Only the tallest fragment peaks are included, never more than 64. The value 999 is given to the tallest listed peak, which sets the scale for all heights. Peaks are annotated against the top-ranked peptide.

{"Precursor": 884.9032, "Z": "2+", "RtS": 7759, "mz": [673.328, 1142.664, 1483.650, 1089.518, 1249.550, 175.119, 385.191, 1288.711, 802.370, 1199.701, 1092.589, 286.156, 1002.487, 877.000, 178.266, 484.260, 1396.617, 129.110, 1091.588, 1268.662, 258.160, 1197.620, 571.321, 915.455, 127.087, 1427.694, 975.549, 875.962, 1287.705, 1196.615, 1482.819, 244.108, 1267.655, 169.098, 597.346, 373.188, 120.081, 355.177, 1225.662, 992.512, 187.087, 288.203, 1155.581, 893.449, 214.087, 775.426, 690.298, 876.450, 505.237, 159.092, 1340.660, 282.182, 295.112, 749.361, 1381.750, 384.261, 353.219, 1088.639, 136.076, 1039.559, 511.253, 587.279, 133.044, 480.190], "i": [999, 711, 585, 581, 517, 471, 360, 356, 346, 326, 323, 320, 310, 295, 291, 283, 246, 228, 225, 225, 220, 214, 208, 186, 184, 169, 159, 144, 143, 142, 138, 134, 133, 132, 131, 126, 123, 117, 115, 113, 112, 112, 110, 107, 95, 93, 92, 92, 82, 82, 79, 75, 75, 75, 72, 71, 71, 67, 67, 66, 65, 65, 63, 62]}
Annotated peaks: imm. F = 120.08, imm. C(cam) = 133.04, imm. W = 159.09, int(PA) = 169.10, y1 = 175.12, a2 = 258.16, b2 = 286.16, b3-H2O = 355.18, b3 = 373.19, y4 = 505.24, y6 = 673.33, y12-NH3(2+) = 690.30, y7 = 802.37, y8 = 915.46, y9 = 1002.49, y10 = 1089.52, y11 = 1249.55, y12 = 1396.62, y13 = 1483.65
Interpretation: VWSFC[Carbamidomethyl]SSLEPASQDR
Match confidence: very strong
Modifications: carbamidomethylation on C5
Precursor error: +1.8 ppm
Share of listed intensity explained: 43%
From protein: Probable glycosyltransferase protein (RHE_CH00757, Q2KC65)
Protein positions: 178-192
Protein's organism: Rhizobium etli
Measured neutral mass: 1767.792 Da
Stretches of unproven order: V1-W2, P10-A11, S12-D14

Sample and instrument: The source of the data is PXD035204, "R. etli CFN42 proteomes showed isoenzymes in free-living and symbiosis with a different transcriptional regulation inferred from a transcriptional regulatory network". The sample originates from Rhizobium etli CFN 42. The sample: strain: CFN42; material: free-living cells; setting: free-living culture; time: 6 h growth; medium: minimal medium with ammonium chloride and succinate. Protease for the digest: trypsin. The mass spectrometer used was LTQ, with HCD as the fragmentation method.